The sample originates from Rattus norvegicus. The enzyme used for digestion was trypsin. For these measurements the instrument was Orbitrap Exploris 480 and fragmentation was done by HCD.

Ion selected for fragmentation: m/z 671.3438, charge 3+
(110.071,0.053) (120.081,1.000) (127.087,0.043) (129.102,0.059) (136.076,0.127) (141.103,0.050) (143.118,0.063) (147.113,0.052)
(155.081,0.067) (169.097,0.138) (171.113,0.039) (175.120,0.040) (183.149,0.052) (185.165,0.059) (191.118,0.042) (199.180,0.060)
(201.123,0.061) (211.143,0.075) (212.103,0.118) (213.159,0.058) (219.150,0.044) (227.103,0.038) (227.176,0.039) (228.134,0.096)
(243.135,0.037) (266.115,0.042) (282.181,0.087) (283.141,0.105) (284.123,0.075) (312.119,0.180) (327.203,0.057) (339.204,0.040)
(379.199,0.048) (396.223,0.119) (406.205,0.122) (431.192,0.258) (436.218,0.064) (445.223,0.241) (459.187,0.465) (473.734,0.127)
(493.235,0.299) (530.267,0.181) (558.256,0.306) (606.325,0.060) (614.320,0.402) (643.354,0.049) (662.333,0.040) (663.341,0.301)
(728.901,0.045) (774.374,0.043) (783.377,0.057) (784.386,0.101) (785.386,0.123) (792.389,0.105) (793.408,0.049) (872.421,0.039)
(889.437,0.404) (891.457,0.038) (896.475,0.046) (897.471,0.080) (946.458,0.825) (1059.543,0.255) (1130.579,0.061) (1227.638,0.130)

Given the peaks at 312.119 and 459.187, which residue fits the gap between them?
It works out to 147.068, which fits phenylalanine (F) (residue mass 147.068).

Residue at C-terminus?
Residue: arginine (R).

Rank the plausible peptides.
[Gln->pyro-Glu]-QEAFVLNPAIGPEGLSGSSR, 0.99

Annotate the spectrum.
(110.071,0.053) [unknown] (120.081,1.000) [F immonium] (127.087,0.043) [internal GP-CO] (129.102,0.059) [unknown] (136.076,0.127) [unknown] (141.103,0.050) [internal PA-CO] (143.118,0.063) [internal IG-CO] (147.113,0.052) [unknown]
(155.081,0.067) [internal GP] (169.097,0.138) [internal PA] (171.113,0.039) [internal IG] (175.120,0.040) [y1] (183.149,0.052) [unknown] (185.165,0.059) [internal VL-CO] (191.118,0.042) [unknown] (199.180,0.060) [unknown]
(201.123,0.061) [internal LS] (211.143,0.075) [unknown] (212.103,0.118) [internal NP] (213.159,0.058) [internal VL] (219.150,0.044) [unknown] (227.103,0.038) [internal PE] (227.176,0.039) [unknown] (228.134,0.096) [internal LN]
(243.135,0.037) [unknown] (266.115,0.042) [unknown] (282.181,0.087) [internal PAI] (283.141,0.105) [internal NPA] (284.123,0.075) [a3] (312.119,0.180) [b3] (327.203,0.057) [internal VLN] (339.204,0.040) [internal PAIG]
(379.199,0.048) [unknown] (396.223,0.119) [internal LNPA] (406.205,0.122) [y4] (431.192,0.258) [a4] (436.218,0.064) [y9-H2O++] (445.223,0.241) [y9++] (459.187,0.465) [b4] (473.734,0.127) [y10++]
(493.235,0.299) [y5] (530.267,0.181) [unknown] (558.256,0.306) [b5] (606.325,0.060) [y6] (614.320,0.402) [y13++] (643.354,0.049) [unknown] (662.333,0.040) [y14-H2O++] (663.341,0.301) [y7]
(728.901,0.045) [unknown] (774.374,0.043) [y8-H2O] (783.377,0.057) [unknown] (784.386,0.101) [unknown] (785.386,0.123) [b7] (792.389,0.105) [y8] (793.408,0.049) [unknown] (872.421,0.039) [unknown]
(889.437,0.404) [y9] (891.457,0.038) [unknown] (896.475,0.046) [unknown] (897.471,0.080) [unknown] (946.458,0.825) [y10] (1059.543,0.255) [y11] (1130.579,0.061) [y12] (1227.638,0.130) [y13]

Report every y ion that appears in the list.
y1, y4, y5, y6, y7, y8, y9, y10, y11, y12 and y13.

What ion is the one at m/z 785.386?
At m/z 785.386 the ion is b7, which denotes the first 7 residues (QEAFVLN), charge 1+.